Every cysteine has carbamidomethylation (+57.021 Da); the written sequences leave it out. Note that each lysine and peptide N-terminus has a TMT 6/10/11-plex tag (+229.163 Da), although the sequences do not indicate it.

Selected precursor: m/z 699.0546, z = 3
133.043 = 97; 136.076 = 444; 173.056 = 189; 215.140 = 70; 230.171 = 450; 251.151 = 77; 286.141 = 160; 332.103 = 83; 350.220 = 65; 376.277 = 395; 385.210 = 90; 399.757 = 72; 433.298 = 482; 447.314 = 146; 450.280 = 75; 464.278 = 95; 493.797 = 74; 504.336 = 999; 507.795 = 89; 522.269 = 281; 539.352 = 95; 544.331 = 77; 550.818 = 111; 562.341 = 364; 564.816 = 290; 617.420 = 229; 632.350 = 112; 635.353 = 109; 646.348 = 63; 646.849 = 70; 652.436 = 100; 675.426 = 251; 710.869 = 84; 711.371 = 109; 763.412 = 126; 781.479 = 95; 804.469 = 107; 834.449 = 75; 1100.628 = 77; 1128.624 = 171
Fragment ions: 376.277 y1 +K, 433.298 y2 +G, 562.341 y3 +E, 675.426 y4 +L, 804.469 y5 +E, 399.757 b5 2+, 464.278 b6 2+ +E, 507.795 b7 2+ +S, 1128.624 b8 +N, 564.816 b8 2+, 646.348 b9 2+ +Y, 710.869 b10 2+ +E, 544.331 y3-H2O, 539.352 b3-NH3, 652.436 b4-NH3, 781.479 b5-NH3, 1100.628 a8, 136.076 immonium Y, 230.171 cleaved tag, 646.849 b9 2+ M+1, 711.371 b10 2+ M+1
Interpretation: VRALEESNYELEGK (prob. 99%)
PTMs: only the fixed ones | Calculated monoisotopic mass: 2094.1363 Da | Mass error: +2.7 ppm | Intensity explained: 56% | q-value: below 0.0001 | Observed mass: 2094.142 Da

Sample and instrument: organism=Mus musculus. Sample conditions: material: spinal cord, Triton X-100 insoluble fraction; extract: 0.5% Triton X-100 insoluble fraction. Peptides were produced with trypsin as the protease. Note that the instrument was Orbitrap Fusion Lumos.